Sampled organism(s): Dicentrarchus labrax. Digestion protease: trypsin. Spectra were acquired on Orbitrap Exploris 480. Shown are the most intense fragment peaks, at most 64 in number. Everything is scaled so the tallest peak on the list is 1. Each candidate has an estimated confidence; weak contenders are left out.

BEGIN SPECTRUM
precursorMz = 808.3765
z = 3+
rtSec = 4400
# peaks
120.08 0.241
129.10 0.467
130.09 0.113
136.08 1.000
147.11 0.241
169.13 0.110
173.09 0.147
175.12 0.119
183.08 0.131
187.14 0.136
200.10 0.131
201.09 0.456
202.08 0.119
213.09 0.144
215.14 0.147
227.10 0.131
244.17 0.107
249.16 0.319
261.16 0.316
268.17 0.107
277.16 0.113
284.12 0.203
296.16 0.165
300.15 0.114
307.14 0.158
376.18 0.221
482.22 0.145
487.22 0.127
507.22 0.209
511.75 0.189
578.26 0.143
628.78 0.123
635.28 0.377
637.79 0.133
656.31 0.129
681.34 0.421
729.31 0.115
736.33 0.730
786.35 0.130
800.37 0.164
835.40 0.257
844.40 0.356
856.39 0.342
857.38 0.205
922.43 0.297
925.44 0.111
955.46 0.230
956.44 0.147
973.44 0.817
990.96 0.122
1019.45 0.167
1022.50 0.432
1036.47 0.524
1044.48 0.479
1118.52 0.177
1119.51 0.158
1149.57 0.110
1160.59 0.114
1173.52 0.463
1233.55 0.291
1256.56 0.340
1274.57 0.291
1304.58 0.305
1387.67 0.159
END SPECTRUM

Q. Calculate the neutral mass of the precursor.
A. The value is 2422.108 Da, the product of (m/z − 1.00728) and 3.

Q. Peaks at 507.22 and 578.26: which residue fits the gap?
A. Observed difference: 71.04. Matching residue: alanine (A). Residue mass: 71.04.

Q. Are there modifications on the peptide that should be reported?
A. No, nothing to report.

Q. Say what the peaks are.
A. 120.08 imm(F), 129.10 y1-H2O, 130.09 y1-NH3, 136.08 imm(Y), 147.11 y1, 173.09 EA-CO internal, 183.08 EA-H2O internal, 187.14 TL-CO internal, 201.09 EA internal, 202.08 NS internal, 215.14 TL internal, 261.16 y2, 376.18 y3, 487.22 b7 2+, 507.22 y4, 578.26 y5, 628.78 b10-H2O 2+, 635.28 y6, 637.79 b10 2+, 681.34 b5, 736.33 y7, 786.35 b13-NH3 2+, 835.40 y8, 844.40 b6, 922.43 y9, 973.44 b7, 1019.45 y10-NH3, 1036.47 y10, 1044.48 b8, 1149.57 y11, 1173.52 b9, 1256.56 b10-H2O, 1274.57 b10

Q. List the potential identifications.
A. RFVYDYEAETLNSVTGAMDNK (0.99)